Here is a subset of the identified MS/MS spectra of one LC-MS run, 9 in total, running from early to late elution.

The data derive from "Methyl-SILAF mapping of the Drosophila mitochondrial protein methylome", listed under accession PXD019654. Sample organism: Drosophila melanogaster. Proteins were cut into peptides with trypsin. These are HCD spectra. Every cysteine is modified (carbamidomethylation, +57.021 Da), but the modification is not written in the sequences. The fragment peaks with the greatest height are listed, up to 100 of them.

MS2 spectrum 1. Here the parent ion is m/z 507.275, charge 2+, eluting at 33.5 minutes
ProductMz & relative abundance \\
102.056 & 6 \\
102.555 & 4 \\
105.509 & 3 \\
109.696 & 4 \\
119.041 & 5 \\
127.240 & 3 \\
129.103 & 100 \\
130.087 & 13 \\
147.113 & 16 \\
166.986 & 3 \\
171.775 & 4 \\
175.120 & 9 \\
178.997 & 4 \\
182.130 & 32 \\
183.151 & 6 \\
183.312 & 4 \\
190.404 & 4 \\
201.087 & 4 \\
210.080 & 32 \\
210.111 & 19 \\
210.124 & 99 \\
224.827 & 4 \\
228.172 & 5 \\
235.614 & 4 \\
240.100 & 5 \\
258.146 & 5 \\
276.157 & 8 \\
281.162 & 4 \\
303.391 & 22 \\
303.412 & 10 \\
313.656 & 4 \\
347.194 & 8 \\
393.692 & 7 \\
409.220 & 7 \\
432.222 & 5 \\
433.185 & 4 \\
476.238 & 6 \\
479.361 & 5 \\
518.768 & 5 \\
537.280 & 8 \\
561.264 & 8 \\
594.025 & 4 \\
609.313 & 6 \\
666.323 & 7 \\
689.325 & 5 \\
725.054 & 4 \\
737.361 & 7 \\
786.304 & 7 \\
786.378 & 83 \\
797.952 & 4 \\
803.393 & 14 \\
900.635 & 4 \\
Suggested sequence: KVPQEQER, 0.99
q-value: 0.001 | Peptide ends: one end was not made by the enzyme
Explained peaks: 175.12 y1; 432.22 y3; 561.26 y4; 689.33 y5; 786.38 y6; 393.69 y6^2; 228.17 b2; 102.06 Imm-E

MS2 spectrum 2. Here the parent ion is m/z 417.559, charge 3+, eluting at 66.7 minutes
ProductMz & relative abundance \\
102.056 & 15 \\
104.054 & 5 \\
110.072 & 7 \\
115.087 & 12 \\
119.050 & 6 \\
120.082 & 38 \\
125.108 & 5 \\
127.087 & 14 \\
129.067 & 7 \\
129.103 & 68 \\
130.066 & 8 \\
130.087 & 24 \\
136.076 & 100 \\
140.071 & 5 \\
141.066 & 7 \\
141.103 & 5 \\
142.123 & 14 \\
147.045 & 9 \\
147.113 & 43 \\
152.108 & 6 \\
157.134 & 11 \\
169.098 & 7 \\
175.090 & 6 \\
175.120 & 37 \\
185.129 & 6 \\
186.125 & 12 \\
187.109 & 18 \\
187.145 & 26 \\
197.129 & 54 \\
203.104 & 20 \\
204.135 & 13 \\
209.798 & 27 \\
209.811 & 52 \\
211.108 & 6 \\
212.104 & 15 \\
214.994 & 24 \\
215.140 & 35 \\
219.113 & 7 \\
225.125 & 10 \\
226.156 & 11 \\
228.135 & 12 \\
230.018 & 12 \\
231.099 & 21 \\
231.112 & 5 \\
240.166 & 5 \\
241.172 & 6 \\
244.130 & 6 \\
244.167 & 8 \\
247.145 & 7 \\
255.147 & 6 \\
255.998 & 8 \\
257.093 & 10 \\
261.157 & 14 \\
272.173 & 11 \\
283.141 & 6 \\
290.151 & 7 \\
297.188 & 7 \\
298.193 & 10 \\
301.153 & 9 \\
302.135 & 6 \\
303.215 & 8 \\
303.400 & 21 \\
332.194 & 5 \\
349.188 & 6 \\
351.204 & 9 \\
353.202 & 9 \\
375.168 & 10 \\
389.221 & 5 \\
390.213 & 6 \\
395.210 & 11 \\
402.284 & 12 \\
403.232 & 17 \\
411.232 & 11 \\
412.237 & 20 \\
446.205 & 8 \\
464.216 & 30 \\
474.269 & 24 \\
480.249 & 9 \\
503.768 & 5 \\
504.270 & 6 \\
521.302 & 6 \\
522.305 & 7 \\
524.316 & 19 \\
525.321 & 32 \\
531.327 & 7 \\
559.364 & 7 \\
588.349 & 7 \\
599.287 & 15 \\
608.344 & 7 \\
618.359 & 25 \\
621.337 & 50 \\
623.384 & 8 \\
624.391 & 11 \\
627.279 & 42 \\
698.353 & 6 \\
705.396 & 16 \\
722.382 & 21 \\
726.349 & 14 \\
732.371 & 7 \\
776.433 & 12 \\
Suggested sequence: ELTEAPKEFGK isolated at M+2, 0.99
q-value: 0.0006
Explained peaks: 147.11 y1; 204.14 y2; 351.20 y3; 480.25 y4; 608.34 y5; 705.40 y6; 353.20 y6^2; 776.43 y7; 503.77 y9^2; 129.10 y1-H2O; 130.09 y1-NH3; 186.13 y2-H2O; 187.11 y2-NH3; 225.13 b2-H2O; 102.06 a1; 215.14 a2; 120.08 Imm-F; 504.27 y9^2 iso1

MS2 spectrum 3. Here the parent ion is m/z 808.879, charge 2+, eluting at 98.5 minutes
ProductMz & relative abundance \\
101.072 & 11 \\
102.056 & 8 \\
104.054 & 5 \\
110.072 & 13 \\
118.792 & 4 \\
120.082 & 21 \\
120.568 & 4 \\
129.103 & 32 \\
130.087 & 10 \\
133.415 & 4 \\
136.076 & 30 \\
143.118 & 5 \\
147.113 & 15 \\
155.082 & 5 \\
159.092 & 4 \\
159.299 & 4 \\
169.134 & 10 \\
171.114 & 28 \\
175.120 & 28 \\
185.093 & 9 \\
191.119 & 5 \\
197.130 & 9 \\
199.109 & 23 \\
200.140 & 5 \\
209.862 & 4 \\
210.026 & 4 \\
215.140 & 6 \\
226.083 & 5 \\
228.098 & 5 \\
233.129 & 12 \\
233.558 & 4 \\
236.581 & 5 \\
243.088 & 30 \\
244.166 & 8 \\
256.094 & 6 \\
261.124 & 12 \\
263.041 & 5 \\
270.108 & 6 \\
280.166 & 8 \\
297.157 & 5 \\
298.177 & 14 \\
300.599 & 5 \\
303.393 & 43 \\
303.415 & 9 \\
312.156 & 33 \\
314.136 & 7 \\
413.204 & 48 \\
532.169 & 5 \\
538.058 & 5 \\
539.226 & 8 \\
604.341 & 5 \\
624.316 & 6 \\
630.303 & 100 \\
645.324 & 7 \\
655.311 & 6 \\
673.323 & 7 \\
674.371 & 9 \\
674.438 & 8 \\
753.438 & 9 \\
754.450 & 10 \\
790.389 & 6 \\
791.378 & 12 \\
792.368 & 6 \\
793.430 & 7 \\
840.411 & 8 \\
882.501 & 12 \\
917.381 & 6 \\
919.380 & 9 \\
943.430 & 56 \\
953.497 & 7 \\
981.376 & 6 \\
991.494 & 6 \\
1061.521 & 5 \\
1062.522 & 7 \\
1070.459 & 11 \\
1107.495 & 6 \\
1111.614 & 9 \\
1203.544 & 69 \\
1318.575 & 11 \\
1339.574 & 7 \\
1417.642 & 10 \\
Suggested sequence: TPVDPYPTDPWGDR isolated at M+1, 0.90
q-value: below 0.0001 | Protein: acid phosphatase (Acph-1, Q8I0P9) | Residues: 78-91
Explained peaks: 175.12 y1; 630.30 y5; 943.43 y8; 1203.54 y10; 1318.58 y11; 1417.64 y12; 199.11 b2; 298.18 b3; 413.20 b4; 673.32 b6; 280.17 b3-H2O; 655.31 b6-H2O; 171.11 a2; 645.32 a6; 169.13 internal PV-CO; 197.13 internal PV; 233.13 internal PY-CO; 261.12 internal PY; 312.16 internal PVD; 314.14 internal PTD; 136.08 Imm-Y; 159.09 Imm-W

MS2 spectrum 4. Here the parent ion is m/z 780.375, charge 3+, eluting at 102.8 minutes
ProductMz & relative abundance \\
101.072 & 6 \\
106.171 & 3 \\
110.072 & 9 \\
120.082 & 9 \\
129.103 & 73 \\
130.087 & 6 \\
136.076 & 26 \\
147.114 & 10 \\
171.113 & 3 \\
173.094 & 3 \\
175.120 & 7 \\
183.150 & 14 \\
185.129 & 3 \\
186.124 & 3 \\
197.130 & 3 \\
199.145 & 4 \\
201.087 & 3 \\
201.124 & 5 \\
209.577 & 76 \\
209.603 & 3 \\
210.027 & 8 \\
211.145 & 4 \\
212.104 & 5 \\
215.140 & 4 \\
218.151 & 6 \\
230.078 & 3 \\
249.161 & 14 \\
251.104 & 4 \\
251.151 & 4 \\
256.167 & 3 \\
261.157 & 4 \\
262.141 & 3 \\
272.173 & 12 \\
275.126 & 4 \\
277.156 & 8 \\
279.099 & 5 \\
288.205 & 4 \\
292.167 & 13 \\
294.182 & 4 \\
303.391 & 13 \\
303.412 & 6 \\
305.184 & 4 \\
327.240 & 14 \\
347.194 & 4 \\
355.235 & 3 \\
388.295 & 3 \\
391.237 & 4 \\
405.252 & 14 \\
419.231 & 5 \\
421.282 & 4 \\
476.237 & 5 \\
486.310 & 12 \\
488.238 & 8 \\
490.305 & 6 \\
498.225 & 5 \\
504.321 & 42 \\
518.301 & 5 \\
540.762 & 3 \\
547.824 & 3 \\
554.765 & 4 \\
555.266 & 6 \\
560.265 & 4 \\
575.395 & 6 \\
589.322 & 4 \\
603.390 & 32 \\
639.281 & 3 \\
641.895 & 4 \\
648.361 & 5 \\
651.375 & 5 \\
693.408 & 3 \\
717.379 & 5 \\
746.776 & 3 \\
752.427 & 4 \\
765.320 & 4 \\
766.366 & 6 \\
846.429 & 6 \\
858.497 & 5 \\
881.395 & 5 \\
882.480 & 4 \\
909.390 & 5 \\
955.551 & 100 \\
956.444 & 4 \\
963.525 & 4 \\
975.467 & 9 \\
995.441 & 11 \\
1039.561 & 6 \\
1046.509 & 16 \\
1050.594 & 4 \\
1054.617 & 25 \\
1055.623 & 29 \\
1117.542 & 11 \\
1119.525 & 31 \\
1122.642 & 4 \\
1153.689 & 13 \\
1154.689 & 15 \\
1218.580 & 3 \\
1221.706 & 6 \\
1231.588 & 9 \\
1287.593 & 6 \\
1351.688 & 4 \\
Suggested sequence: HHQTYVN[+0.9840]NLNAAEEQLEEAK, 0.95
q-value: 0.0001 | Protein: Superoxide dismutase [Mn], mitochondrial (Sod2, Q00637) | Residues: 47-66
Explained peaks: 147.11 y1; 218.15 y2; 347.19 y3; 476.24 y4; 589.32 y5; 717.38 y6; 846.43 y7; 975.47 y8; 488.24 y8^2; 1046.51 y9; 1117.54 y10; 1231.59 y11; 275.13 b2; 766.37 b6; 881.40 b7; 995.44 b8; 498.23 b8^2; 554.77 b9^2; 129.10 y1-H2O; 130.09 y1-NH3; 201.12 y2-NH3; 101.07 Imm-Q; 110.07 Imm-H; 136.08 Imm-Y

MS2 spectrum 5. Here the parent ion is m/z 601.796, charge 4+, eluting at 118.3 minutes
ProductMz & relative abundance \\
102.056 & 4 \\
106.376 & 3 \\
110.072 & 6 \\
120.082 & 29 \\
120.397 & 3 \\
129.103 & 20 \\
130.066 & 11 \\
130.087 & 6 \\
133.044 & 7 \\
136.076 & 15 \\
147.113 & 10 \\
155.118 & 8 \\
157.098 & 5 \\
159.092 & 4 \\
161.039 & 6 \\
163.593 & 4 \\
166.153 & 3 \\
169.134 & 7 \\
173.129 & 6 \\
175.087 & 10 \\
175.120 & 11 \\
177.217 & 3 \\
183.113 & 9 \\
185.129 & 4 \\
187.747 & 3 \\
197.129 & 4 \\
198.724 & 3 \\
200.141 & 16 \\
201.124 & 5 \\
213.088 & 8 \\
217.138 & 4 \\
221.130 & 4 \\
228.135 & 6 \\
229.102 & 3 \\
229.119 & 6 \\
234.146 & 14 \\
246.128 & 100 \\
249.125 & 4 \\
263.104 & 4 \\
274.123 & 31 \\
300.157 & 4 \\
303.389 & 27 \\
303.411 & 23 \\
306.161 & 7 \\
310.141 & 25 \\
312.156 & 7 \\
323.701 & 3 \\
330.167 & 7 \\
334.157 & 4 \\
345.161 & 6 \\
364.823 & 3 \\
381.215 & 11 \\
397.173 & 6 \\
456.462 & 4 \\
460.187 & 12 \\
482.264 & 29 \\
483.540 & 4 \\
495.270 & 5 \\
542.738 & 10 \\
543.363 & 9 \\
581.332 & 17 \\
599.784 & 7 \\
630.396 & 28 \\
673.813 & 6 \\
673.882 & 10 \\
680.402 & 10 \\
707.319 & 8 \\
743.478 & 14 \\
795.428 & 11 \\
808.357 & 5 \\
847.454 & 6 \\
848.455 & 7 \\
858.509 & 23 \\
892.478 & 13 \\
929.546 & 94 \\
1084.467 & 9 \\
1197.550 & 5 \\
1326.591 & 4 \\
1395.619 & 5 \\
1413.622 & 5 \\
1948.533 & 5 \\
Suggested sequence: FWAHEHFELESPPDVVTFSK isolated at M+2, 0.99
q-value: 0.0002
Explained peaks: 147.11 y1; 234.15 y2; 381.22 y3; 482.26 y4; 581.33 y5; 680.40 y6; 795.43 y7; 892.48 y8; 495.27 y9^2; 334.16 b2; 808.36 b6; 1084.47 b8; 542.74 b8^2; 1197.55 b9; 1326.59 b10; 1413.62 b11; 707.32 b11^2; 129.10 y1-H2O; 130.09 y1-NH3; 1395.62 b11-H2O; 306.16 a2; 310.14 internal PPD; 312.16 internal PDV; 330.17 internal LES; 397.17 internal SPPD; 102.06 Imm-E; 110.07 Imm-H; 120.08 Imm-F; 159.09 Imm-W

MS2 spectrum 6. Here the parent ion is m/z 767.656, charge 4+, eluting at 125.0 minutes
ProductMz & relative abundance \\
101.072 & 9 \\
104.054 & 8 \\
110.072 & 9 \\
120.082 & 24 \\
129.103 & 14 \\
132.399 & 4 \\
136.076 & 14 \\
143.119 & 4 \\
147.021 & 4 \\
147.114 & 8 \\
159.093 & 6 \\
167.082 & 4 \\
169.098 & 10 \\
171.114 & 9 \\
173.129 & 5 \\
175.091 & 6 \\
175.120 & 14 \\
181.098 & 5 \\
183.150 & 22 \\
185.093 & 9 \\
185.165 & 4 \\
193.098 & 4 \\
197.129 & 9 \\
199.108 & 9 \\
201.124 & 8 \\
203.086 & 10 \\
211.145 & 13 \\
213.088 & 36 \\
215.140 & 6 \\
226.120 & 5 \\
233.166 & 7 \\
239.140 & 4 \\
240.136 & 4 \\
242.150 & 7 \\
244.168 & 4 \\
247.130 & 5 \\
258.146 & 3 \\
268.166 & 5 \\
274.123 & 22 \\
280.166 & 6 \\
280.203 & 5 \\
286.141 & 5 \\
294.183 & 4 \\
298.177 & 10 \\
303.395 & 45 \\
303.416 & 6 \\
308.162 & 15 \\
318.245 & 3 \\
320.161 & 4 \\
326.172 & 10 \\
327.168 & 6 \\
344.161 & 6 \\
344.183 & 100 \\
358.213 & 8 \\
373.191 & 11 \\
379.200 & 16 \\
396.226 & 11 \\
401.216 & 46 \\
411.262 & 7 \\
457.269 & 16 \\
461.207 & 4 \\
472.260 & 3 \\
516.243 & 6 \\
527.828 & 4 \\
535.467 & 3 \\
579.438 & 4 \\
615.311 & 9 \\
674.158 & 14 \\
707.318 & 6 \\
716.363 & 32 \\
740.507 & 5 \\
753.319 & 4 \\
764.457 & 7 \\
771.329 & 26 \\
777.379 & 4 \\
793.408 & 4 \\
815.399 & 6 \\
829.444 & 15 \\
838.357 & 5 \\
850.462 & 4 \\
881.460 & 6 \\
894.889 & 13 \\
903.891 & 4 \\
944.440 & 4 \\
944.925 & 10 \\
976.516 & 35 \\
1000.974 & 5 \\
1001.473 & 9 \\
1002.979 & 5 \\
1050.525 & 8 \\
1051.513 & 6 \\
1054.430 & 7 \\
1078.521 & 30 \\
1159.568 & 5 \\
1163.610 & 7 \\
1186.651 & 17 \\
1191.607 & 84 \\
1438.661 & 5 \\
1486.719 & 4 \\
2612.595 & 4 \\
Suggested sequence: MAAVVDEVEKSPQTPAVQPIFITVDPER isolated at M+1, 0.95
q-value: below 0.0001 | Protein: AT19154p (Scox, Q9VMX4) | Residues: 124-151
Explained peaks: 175.12 y1; 401.22 y3; 516.24 y4; 615.31 y5; 308.16 y5^2; 716.36 y6; 829.44 y7; 976.52 y8; 1186.65 y10; 203.09 b2; 274.12 b3; 373.19 b4; 472.26 b5; 815.40 b8; 944.44 b9; 1159.57 b11; 175.09 a2; 242.15 internal AAV; 268.17 internal PAV; 327.17 internal PQT; 358.21 internal PIF; 396.23 internal PAVQ; 101.07 Imm-Q; 104.05 Imm-M; 120.08 Imm-F

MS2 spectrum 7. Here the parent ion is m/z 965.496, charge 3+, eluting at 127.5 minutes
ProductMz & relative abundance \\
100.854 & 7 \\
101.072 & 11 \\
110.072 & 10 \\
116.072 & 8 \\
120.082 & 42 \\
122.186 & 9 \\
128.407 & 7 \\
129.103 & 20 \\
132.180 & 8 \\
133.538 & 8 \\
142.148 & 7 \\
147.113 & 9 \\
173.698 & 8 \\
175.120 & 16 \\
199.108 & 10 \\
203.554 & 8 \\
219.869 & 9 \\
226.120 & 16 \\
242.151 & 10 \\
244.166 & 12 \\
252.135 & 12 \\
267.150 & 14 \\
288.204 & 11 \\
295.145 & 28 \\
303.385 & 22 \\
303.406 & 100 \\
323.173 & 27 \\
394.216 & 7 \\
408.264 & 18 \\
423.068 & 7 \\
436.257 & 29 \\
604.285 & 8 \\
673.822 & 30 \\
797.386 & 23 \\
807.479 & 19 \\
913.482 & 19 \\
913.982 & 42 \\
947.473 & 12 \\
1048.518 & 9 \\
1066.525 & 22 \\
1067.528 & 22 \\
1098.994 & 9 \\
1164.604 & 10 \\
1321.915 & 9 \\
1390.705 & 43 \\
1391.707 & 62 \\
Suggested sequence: AFDKYTAPATPPQLPEDNQTFASLLR isolated at M+3, 0.85; alternatively AFDKYTAPATPPQ[+0.9840]LPEDNQTFASLLR isolated at M+2, 0.05
Either deamidation, or the instrument picked a heavier isotope.
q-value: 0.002 | Protein: RH13070p (mRpS28, Q8SX15) | Residues: 62-87
Explained peaks, assuming the first: 175.12 y1; 288.20 y2; 807.48 y7; 1164.60 y10; 1390.71 y12; 913.48 y16^2; 797.39 b7; 1066.53 b10; 947.47 b9-H2O; 1048.52 b10-H2O; 323.17 internal PPQ; 436.26 internal PPQL; 101.07 Imm-Q; 120.08 Imm-F; 913.98 y16^2 iso1; 1067.53 b10 iso1; 1391.71 y12 iso1

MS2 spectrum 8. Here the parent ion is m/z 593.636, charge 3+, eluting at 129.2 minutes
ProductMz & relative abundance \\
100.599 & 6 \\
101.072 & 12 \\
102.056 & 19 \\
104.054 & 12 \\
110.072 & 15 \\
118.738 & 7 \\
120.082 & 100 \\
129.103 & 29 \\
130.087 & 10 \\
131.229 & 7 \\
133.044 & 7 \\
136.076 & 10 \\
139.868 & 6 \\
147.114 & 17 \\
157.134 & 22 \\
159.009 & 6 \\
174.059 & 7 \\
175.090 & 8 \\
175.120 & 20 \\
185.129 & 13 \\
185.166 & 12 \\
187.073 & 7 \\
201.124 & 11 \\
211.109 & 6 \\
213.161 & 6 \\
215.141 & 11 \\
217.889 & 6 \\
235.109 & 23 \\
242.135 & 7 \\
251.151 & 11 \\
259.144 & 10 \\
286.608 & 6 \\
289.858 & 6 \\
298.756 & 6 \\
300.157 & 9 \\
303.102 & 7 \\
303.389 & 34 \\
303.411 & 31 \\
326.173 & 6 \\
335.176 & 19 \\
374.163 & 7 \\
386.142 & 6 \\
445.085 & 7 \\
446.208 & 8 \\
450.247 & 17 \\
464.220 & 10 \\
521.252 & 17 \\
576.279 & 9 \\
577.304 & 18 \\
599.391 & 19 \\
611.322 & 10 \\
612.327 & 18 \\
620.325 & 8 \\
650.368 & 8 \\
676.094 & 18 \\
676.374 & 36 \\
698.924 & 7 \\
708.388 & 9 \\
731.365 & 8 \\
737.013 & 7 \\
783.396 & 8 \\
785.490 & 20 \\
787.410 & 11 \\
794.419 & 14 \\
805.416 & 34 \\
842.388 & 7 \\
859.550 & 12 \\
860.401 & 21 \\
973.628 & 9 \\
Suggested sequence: DGKTLTDELEVIEGMK isolated at M+1, 0.99
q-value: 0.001 | Protein: Heat shock protein 60A (Hsp60A, O02649) | Residues: 199-214
Explained peaks: 147.11 y1; 335.18 y3; 464.22 y4; 577.30 y5; 676.37 y6; 805.42 y7; 731.37 b7; 860.40 b8; 129.10 y1-H2O; 130.09 y1-NH3; 446.21 y4-H2O; 787.41 y7-H2O; 794.42 y14-H2O^2; 300.16 b6-NH3^2; 842.39 b8-H2O; 102.06 Imm-E; 104.05 Imm-M

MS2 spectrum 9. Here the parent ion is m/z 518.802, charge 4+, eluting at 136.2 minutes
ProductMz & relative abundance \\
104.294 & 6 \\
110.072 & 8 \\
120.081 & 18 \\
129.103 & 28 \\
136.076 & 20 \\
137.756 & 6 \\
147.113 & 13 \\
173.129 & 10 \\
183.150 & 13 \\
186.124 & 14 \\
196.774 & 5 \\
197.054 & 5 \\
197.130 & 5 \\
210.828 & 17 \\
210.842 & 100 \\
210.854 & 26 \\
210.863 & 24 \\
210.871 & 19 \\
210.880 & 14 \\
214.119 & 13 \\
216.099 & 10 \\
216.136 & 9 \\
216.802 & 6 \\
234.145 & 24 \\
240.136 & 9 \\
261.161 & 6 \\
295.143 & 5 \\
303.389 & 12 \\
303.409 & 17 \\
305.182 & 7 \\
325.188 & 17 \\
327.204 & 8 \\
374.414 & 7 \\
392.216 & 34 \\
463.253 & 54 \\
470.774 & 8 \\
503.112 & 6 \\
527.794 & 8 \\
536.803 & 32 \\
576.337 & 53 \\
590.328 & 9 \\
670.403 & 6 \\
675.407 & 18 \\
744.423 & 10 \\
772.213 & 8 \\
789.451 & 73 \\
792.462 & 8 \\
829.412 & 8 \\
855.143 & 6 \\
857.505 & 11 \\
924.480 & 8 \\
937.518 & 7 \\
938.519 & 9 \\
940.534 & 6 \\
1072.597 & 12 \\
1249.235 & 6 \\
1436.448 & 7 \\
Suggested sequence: AKHFFLLTNPLNVLASASK isolated at M+1, 0.99
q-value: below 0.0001 | Protein: Sideroflexin-1-3 (Sfxn1-3, Q9VN13) | Residues: 23-41
Explained peaks: 147.11 y1; 234.15 y2; 305.18 y3; 392.22 y4; 463.25 y5; 576.34 y6; 675.41 y7; 789.45 y8; 744.42 b6; 857.51 b7; 1072.60 b9; 536.80 b9^2; 129.10 y1-H2O; 216.14 y2-H2O; 470.77 b8-H2O^2; 527.79 b9-H2O^2; 186.12 internal NV-CO; 214.12 internal NV; 216.10 internal TN; 261.16 internal FL; 295.14 internal FF; 325.19 internal NPL; 327.20 internal LNV; 110.07 Imm-H; 120.08 Imm-F